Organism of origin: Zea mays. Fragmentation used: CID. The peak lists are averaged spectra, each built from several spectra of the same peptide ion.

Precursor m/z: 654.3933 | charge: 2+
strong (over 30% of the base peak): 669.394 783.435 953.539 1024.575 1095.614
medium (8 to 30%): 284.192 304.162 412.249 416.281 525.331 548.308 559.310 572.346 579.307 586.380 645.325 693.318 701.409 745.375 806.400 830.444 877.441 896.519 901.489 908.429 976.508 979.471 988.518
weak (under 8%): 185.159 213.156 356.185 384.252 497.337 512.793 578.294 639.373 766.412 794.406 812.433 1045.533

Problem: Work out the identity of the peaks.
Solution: 572.346 [y5], 669.394 [y6], 783.435 [y7], 896.519 [y8], 953.539 [y9], 1024.575 [y10], 512.793 [y10 2+], 1095.614 [y11], 548.308 [y11 2+], 213.156 [b2], 284.192 [b3], 412.249 [b5], 525.331 [b6], 639.373 [b7], 766.412 [y7-NH3], 384.252 [a5], 497.337 [a6], 356.185 [AGIN internal]

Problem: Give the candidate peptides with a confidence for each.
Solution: VLAAGINPVQVAR, high

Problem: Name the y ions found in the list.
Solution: y5, y6, y7, y8, y9, y10 and y11.